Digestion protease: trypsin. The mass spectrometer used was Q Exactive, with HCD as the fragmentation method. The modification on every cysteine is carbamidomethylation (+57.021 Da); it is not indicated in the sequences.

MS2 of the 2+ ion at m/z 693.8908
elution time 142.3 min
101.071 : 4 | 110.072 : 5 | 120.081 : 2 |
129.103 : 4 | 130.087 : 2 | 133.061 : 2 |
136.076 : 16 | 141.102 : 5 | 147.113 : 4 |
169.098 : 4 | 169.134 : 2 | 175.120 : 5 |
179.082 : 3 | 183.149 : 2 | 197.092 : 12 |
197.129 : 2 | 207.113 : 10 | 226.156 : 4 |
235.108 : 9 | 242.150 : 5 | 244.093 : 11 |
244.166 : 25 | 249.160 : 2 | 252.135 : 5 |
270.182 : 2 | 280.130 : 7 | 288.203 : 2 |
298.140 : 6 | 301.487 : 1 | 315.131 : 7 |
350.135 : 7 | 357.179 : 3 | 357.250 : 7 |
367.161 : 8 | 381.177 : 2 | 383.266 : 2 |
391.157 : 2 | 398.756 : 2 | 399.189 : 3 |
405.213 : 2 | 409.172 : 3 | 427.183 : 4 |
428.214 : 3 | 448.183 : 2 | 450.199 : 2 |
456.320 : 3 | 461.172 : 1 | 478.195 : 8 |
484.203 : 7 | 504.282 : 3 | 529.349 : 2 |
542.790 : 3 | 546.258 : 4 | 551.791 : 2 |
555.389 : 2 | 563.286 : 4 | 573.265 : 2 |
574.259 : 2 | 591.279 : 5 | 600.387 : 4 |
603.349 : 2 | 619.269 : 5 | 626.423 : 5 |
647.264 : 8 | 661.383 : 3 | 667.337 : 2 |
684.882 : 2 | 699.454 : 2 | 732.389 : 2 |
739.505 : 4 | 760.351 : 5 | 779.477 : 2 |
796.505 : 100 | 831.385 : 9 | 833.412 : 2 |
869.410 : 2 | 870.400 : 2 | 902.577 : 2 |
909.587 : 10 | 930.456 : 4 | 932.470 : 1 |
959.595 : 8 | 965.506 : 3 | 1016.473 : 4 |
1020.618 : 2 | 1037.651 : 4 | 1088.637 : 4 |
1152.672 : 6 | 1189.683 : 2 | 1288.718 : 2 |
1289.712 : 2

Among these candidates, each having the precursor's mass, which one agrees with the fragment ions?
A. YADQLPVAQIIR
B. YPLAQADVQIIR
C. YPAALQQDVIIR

Answer A: YADQLPVAQIIR. Count of matched b and y ions: 14 for A, 3 for B and 2 for C.

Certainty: 99%
Annotated peaks:
m/z 101.071: imm. Q
m/z 136.076: imm. Y
m/z 169.134: int(PV-CO)
m/z 175.120: y1
m/z 197.129: int(PV)
m/z 207.113: a2
m/z 235.108: b2
m/z 242.150: int(QL)
m/z 244.093: int(DQ)
m/z 288.203: y2
m/z 315.131: int(ADQ)
m/z 350.135: b3
m/z 357.179: int(DQL)
m/z 398.756: y7++
m/z 428.214: int(ADQL)
m/z 450.199: a4
m/z 461.172: b4-NH3
m/z 478.195: b4
m/z 529.349: y4
m/z 563.286: a5
m/z 573.265: b5-H2O
m/z 591.279: b5
m/z 600.387: y5
m/z 603.349: y11-H2O++
m/z 684.882: parent-H2O++
m/z 699.454: y6
m/z 779.477: y7-NH3
m/z 796.505: y7
m/z 909.587: y8
m/z 1020.618: y9-NH3
m/z 1037.651: y9
m/z 1152.672: y10